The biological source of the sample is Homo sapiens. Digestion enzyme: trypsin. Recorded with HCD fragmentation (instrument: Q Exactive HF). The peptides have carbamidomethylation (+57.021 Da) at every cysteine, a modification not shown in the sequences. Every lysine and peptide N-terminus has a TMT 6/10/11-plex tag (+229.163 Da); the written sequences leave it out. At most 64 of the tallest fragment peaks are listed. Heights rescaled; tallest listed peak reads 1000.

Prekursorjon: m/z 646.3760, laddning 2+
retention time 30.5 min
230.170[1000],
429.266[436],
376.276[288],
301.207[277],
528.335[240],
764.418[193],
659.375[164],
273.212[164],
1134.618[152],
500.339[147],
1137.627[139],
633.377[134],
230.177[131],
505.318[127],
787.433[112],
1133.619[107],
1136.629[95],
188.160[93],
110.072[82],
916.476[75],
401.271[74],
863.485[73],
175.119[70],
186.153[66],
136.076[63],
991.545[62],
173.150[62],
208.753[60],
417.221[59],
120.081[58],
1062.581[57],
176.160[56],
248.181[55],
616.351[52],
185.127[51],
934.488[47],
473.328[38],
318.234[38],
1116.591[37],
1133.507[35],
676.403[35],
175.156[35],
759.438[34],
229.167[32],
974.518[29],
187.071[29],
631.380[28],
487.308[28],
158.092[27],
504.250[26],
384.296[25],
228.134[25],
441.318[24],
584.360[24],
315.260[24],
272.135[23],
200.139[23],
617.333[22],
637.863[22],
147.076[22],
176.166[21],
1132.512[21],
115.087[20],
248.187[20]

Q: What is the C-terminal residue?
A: K (lysine).

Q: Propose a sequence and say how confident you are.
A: AQVMQEK
Match confidence: 99%

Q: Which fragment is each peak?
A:
y1+: 376.276
y2+: 505.318
y3+: 633.377
y4+: 764.418
y5+: 863.485
y6+: 991.545
b1+: 301.207
b2+: 429.266
b3+: 528.335
b4+: 659.375
b5+: 787.433
b6+: 916.476
y2-H2O+: 487.308
y3-NH3+: 616.351
y6-NH3+: 974.518
a1+: 273.212
a2+: 401.271
a3+: 500.339
a4+: 631.380
a5+: 759.438
parent-NH3++: 637.863
internal-QV-CO: 200.139
internal-QV: 228.134
intact tag: 230.170

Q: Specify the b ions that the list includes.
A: b1, b2, b3, b4, b5 and b6.

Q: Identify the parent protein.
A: Coiled-coil domain-containing protein 127 (CCDC127, Q96BQ5), residues 125 to 131.